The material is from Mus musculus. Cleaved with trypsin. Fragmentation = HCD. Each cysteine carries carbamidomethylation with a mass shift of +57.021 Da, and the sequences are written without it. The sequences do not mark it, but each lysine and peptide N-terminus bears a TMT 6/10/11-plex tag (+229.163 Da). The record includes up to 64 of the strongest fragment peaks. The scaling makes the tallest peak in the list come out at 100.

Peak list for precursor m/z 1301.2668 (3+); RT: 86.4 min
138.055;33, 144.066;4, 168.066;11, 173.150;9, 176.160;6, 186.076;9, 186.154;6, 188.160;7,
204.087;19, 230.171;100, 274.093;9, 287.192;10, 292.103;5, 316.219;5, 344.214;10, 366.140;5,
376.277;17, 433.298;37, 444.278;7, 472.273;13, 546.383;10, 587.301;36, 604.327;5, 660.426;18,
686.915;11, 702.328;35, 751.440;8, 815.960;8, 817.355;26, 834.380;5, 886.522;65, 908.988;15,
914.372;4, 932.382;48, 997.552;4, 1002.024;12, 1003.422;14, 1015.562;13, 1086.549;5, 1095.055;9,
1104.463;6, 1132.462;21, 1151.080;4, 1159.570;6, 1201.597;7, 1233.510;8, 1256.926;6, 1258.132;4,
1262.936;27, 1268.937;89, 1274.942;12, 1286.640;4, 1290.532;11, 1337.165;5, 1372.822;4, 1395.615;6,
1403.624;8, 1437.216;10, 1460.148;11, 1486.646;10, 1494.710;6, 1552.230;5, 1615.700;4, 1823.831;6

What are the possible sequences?
GGQDDDDAETGLT[+79.9663]EGEGEGEEEKEPENLGK
P(correct): 0.99
Other candidates: none close

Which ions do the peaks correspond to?
376.277 → y1
433.298 → y2
546.383 → y3
660.426 → y4
886.522 → y6
1015.562 → y7
1372.822 → y8
686.915 → y8++
751.440 → y9++
815.960 → y10++
908.988 → y12++
1002.024 → y14++
1095.055 → y16++
1159.570 → y17++
287.192 → b1
344.214 → b2
472.273 → b3
587.301 → b4
702.328 → b5
817.355 → b6
932.382 → b7
1003.422 → b8
1132.462 → b9
1233.510 → b10
1290.532 → b11
1403.624 → b12
997.552 → y7-H2O
1086.549 → y16-NH3++
914.372 → b7-H2O
1486.646 → b13-H3PO4
1615.700 → b14-H3PO4
316.219 → a2
444.278 → a3
1104.463 → a9
230.171 → whole tag